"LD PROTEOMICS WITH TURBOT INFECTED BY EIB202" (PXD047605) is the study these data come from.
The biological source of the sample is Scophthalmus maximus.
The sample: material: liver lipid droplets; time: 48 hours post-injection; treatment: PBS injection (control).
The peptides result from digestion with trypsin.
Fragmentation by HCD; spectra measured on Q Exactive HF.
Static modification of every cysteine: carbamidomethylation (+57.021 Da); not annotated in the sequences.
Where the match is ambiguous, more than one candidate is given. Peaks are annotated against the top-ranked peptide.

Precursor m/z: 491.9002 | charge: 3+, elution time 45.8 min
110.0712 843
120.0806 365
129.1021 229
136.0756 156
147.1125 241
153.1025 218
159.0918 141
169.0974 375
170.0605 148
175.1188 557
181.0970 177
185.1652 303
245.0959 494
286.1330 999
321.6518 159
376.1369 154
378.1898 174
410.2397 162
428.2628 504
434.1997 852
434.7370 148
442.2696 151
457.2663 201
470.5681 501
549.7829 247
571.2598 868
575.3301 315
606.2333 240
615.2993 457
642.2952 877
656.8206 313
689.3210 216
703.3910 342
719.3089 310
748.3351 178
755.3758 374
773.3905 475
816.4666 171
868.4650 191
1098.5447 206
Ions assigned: y1 175.1188; y4 434.1997; y5 571.2598; y5 2+ 286.1330; y6 642.2952; y6 2+ 321.6518; y7 755.3758; y7 2+ 378.1898; y8 868.4650; y8 2+ 434.7370; y10 1098.5447; y10 2+ 549.7829; y11 2+ 615.2993; b2 245.0959; b3 376.1369; b5 606.2333; b6 719.3089; b2-CH4SO 181.0970; precursor-CH4SO 3+ 470.5681; int TELL 457.2663; imm. H 110.0712
Best hit: PM[+15.9949]MTELLAHGSDR (0.95)
Calculated monoisotopic mass: 1472.6752 Da
Error: +2.4 ppm
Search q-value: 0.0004
Measured neutral mass: 1472.679 Da
Cleavage: one end was not made by the enzyme
Order not fixed by the main ion series: P1-M2, T4-E5, G10-D12